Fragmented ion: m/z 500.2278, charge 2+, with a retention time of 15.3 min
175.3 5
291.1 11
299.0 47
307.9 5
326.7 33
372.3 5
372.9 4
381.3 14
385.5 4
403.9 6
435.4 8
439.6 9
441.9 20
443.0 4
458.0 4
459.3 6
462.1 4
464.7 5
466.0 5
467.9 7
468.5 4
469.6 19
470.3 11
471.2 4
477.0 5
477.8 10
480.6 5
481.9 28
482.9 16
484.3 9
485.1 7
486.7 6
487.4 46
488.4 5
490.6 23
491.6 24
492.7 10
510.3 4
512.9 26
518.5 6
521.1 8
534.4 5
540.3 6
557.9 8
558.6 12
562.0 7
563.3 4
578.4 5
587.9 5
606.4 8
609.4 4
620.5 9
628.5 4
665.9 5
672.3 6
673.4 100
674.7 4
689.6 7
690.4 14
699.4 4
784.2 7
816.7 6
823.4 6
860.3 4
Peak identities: y(5) (487.4) | y(6) (557.9) | y(7) (673.4) | b(2) (326.7) | b(3) (441.9) | b(4) (512.9) | y(4)-NH3 (372.9) | a(2) (299.0) | b(3) M+1 (443.0) | y(5) M+1 (488.4)
Match: YYDAPAGSR
ID confidence: 95%
Mods: none
Precursor mass error: -4.7 ppm
Explained intensity: 41%
Bonds covered: 3 of 8
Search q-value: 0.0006
Source protein: Threonine synthase (thrC, A0ABQ0EBD3)
Location: 308-316
Precursor neutral mass: 998.441 Da

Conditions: The analysed material came from Desulfovibrio falkowii. Sample conditions: strain: G11 (DSM 7057); material: cells; medium: heterotrophic (acetate/H2/CO2/sulphate); time: late exponential phase. Digestion protease: trypsin. Peptides were fragmented with CID and the spectra were recorded on LTQ Orbitrap. Low-resolution MS/MS; allow 0.5 m/z on fragment masses.